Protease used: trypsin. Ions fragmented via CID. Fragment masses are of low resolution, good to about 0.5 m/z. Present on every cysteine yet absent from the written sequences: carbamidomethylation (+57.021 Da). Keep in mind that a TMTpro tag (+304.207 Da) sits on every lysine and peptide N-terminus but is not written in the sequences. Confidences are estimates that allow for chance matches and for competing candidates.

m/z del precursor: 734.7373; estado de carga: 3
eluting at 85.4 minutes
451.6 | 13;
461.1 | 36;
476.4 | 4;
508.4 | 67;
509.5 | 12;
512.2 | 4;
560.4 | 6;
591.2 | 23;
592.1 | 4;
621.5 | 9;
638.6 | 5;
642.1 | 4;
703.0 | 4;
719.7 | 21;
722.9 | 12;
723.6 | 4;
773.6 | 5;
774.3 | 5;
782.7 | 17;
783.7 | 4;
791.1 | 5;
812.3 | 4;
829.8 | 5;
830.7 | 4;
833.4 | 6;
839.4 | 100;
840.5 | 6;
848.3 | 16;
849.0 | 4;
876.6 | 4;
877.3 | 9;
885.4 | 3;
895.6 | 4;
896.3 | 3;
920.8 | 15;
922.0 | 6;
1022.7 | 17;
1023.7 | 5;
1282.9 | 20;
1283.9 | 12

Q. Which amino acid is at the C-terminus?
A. K, that is, lysine.

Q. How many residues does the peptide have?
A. 15 amino acid residues.

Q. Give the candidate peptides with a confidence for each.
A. EGFPTDAPYPTTLGK, 0.99

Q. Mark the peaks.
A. 451.6 y1, 508.4 y2, 621.5 y3, 722.9 y4, 920.8 y6, 461.1 y6^2, 591.2 y8^2, 885.4 y14^2, 638.6 b3, 1022.7 b7, 512.2 b7^2, 1282.9 b9, 642.1 b9^2, 848.3 b13^2, 774.3 y12-H2O^2, 782.7 b12-H2O^2, 839.4 b13-H2O^2, 509.5 y2 M+1, 922.0 y6 M+1, 1023.7 b7 M+1, 1283.9 b9 M+1

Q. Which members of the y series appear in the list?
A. y1, y2, y3, y4, y6, y8 and y14.

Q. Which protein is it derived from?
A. Zinc finger protein 8 (ZNF8, P17098), residues 125 to 139.

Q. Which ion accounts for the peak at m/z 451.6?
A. m/z 451.6 is y1: the last residue (K), charge 1+.